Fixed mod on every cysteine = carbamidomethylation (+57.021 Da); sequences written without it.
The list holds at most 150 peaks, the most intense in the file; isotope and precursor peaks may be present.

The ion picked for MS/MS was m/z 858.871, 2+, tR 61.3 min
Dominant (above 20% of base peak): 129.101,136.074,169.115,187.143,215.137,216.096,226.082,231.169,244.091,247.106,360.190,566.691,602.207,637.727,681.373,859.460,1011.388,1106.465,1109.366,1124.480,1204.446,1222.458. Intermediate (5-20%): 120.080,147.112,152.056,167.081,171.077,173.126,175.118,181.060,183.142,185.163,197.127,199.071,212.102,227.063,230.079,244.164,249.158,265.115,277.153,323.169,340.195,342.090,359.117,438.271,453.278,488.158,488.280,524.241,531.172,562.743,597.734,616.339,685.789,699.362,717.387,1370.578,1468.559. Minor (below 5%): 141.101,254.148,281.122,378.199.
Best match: NEDEDS[Phospho]PNKLYTLV - 0.85 or something unlisted - 0.15
Formula: C70H110N17O31P; Monoisotopic mass: 1715.7291 Da; Cleavages seen: 6 of 13; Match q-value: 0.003; From protein: Large ribosomal subunit protein eL31 (RPL31, P62899); Location: 93-106; Species: Homo sapiens; Observed mass: 1715.727 Da; Specificity: one end was not made by the enzyme; Residues the ladder does not order: N1-E2, D5-K9, Y11-T12, L13-V14
Assignments: 231.169 [y(2)], 244.091 [b(2)], 359.117 [b(3)], 488.158 [b(4)], 1109.366 [b(9)], 1222.458 [b(10)], 226.082 [b(2)-18], 227.063 [b(2)-17], 342.090 [b(3)-17], 1011.388 [b(9)-98], 1124.480 [b(10)-98], 1204.446 [b(10)-18], 562.743 [b(10)-98^2+], 1468.559 [b(12)-18], 216.096 [a(2)], 340.195 [int(PNK)], 360.190 [int(LYT-18)], 378.199 [int(LYT)], 453.278 [int(PNKL)], 616.339 [int(PNKLY)], 717.387 [int(PNKLYT)], 136.074 [Imm-Y]

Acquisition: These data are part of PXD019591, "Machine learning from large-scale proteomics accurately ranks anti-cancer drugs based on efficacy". Source organism: Homo sapiens. Urea lysis, trypsin digestion, Oasis HLB desalting, TiO2 phosphopeptide enrichment; LC-MS/MS on Dionex UltiMate 3000 with Q Exactive Plus, 60 min gradient, data-dependent HCD acquisition. Sample details: material: cancer cell line. Proteolysis was carried out with trypsin. Spectra were acquired on Q Exactive Plus.